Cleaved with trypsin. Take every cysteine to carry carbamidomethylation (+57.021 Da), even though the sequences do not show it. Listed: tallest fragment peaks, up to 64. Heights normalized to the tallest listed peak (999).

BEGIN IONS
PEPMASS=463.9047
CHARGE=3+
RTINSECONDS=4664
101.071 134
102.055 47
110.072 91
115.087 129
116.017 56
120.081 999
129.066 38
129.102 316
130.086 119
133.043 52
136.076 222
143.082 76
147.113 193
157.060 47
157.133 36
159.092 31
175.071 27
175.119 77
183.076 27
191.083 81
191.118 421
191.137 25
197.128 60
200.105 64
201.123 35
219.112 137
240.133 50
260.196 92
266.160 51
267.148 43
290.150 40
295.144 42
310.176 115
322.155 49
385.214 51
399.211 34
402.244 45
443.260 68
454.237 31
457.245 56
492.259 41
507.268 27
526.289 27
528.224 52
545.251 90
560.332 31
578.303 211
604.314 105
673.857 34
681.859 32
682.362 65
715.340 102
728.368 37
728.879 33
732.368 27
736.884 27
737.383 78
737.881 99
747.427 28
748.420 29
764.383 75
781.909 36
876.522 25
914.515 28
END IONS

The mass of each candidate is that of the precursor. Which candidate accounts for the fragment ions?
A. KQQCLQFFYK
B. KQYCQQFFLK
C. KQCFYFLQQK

Option A: KQQCLQFFYK. Per candidate, the matched b and y ions number 7 for A, 2 for B and 1 for C.

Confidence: confident, 99%
Fragment assignments:
- b2-H2O++, 120.081
- y1-H2O, 129.102
- imm Y, 136.076
- y1, 147.113
- imm Q, 101.071
- y1-NH3, 130.086
- y2, 310.176
- y4, 604.314
- y5-NH3, 715.340
- b4, 545.251
- y3, 457.245
- b4-NH3, 528.224
- imm C(cam), 133.043
- b3, 385.214
- b2-NH3, 240.133
- y5, 732.368